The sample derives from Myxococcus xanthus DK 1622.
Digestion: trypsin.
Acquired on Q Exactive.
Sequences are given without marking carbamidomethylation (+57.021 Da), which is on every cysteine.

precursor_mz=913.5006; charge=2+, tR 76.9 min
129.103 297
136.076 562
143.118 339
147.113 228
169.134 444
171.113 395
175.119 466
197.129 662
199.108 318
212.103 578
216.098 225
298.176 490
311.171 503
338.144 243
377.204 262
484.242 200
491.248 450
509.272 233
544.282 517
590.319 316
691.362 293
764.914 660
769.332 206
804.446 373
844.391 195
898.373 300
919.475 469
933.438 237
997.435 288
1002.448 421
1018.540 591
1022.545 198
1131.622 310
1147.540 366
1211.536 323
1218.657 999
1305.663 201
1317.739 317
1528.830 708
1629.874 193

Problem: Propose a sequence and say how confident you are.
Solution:
#1 VPTPNVSLVDLTVNTEK (confidence 99%)

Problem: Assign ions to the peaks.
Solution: 1218.657: y11, 1528.830: y14, 197.129: b2, 764.914: y14++, 1018.540: y9, 212.103: internal PN, 311.171: internal PNV, 298.176: b3, 919.475: y8, 491.248: y4, 169.134: a2, 171.113: internal PT-CO, 804.446: y7, 199.108: internal PT, 1317.739: y12, 590.319: y5, 1131.622: y10, 129.103: y1-H2O, 691.362: y6, 377.204: y3, 509.272: b5, 147.113: y1, 216.098: internal NT, 1022.545: b10, 1629.874: y15

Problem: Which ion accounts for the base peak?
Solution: m/z 1218.657 is labelled y11, which refers to the last 11 residues (SLVDLTVNTEK), charge 1+.

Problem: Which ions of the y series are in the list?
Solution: y1, y3, y4, y5, y6, y7, y8, y9, y10, y11, y12, y14 and y15.